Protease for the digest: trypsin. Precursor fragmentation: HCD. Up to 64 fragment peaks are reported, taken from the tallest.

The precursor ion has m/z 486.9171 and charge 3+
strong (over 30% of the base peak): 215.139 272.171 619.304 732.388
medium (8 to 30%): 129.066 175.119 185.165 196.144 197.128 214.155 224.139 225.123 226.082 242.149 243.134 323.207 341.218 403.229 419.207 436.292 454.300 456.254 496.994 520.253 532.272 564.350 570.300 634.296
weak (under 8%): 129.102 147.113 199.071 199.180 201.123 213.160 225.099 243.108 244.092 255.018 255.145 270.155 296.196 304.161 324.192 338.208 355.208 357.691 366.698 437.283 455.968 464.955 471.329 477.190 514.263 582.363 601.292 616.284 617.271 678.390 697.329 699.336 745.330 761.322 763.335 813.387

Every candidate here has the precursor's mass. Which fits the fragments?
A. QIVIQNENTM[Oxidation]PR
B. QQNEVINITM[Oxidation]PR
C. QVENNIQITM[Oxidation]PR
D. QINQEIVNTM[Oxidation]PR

The answer is A.

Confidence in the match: 0.99
Peak labels: y1 = 175.12 | a2 = 214.16 | b2-H2O = 224.14 | b2-NH3 = 225.12 | b2 = 242.15 | y2-NH3 = 255.15 | y2 = 272.17 | b3-H2O = 323.21 | b3-NH3 = 324.19 | b3 = 341.22 | y3-CH4SO = 355.21 | y3 = 419.21 | b4-H2O = 436.29 | b4 = 454.30 | y4-CH4SO = 456.25 | y4 = 520.25 | b5-H2O = 564.35 | y5-CH4SO = 570.30 | b5 = 582.36 | y5-H2O = 616.28 | y5-NH3 = 617.27 | y5 = 634.30 | b6-H2O = 678.39 | y6-CH4SO = 699.34 | y6-H2O = 745.33 | y6 = 763.34 | y7-CH4SO = 813.39